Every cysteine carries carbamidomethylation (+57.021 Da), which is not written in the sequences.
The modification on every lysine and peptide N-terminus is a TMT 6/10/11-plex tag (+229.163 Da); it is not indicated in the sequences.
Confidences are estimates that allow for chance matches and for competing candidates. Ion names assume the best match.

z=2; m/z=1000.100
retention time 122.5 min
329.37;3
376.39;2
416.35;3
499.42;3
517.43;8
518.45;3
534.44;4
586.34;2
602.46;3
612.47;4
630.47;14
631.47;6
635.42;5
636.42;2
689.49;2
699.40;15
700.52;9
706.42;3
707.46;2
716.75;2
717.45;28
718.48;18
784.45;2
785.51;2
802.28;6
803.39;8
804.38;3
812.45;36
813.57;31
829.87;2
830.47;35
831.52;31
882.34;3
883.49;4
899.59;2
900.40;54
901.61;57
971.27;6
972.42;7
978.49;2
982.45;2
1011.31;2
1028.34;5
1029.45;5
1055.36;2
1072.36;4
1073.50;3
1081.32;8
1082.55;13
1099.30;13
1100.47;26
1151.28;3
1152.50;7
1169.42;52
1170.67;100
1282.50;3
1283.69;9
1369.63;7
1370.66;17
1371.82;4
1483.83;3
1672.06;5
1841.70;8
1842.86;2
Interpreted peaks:
- 329.37: b1
- 416.35: b2
- 499.42: b3-H2O
- 534.44: y3
- 602.46: a4
- 612.47: b4-H2O
- 630.47: b4
- 631.47: b4 isotope
- 635.42: y4
- 636.42: y4 isotope
- 699.40: b5-H2O
- 700.52: b5-H2O isotope
- 706.42: y5
- 717.45: b5
- 785.51: y6-H2O
- 802.28: a6
- 803.39: y6
- 804.38: y6 isotope
- 812.45: b6-H2O
- 830.47: b6
- 882.34: y7-H2O
- 883.49: y7-NH3
- 900.40: y7
- 1028.34: b8
- 1072.36: y9
- 1073.50: y9 isotope
- 1081.32: b9-H2O
- 1082.55: b9-NH3
- 1099.30: b9
- 1152.50: y10-NH3
- 1169.42: y10
- 1282.50: y11
- 1369.63: y12
Best hit: VSTISLPTAPPATGTK (high, 99%)
Calculated mass: 1998.1767 Da
Intensity explained: 50%
Bonds covered: 12 of 15
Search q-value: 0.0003
Protein match: Serine protease 1 (PRSS1, P07477)
Organism: Homo sapiens

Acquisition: The sample was taken from Homo sapiens. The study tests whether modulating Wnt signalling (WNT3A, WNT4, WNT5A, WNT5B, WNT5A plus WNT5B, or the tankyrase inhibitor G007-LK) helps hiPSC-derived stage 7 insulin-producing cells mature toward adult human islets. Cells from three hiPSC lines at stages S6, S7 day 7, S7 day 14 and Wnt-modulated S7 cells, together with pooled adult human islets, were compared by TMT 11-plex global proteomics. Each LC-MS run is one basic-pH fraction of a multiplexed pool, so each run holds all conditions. Recorded for this sample: run type: fraction series; material: hiPSC-derived pancreatic endocrine cells and adult pancreatic islets (mixed in TMT pool); extract: basic pH reversed-phase peptide fraction. The peptides come from proteins digested with trypsin. Which instrument and fragmentation? Orbitrap Fusion and CID. Fragment m/z values are accurate only to about 0.5.